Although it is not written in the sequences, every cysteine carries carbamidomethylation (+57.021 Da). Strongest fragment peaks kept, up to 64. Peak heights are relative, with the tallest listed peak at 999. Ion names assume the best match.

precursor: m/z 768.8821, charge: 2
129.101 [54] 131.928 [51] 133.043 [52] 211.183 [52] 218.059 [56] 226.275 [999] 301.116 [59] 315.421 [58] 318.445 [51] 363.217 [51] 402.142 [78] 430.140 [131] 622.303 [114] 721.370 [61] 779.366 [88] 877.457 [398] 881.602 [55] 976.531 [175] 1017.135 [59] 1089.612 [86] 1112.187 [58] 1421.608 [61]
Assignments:
ion	m/z
y6	622.303
y7	721.370
y9	877.457
y10	976.531
y11	1089.612
y1-H2O	129.101
b4-H2O	430.140
imm. C(cam)	133.043
Putative peptide: ETGCLVGVVTTDASK 0.90
Modifications: only the fixed ones
Molecular formula: C63H109N17O25S
Error: -0.3 ppm
Share of listed intensity explained: 38%
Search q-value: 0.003
From protein: Carbamoyl phosphate synthase arginine-specific small chain (CHLRE_06g308500v5, A8IMN5)
Location: 202-216
Species: Chlamydomonas reinhardtii
Measured neutral mass: 1535.750 Da
Residues the ladder does not order: E1-C4, G7-V8, T10-K15

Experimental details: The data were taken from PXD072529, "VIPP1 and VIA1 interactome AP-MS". Species in the dataset: Synechocystis sp. PCC 6803 and Chlamydomonas reinhardtii. Sample conditions: extract: co-immunoprecipitation eluate, in-gel trypsin digest. Cleaved with trypsin. The spectra were recorded with HCD fragmentation.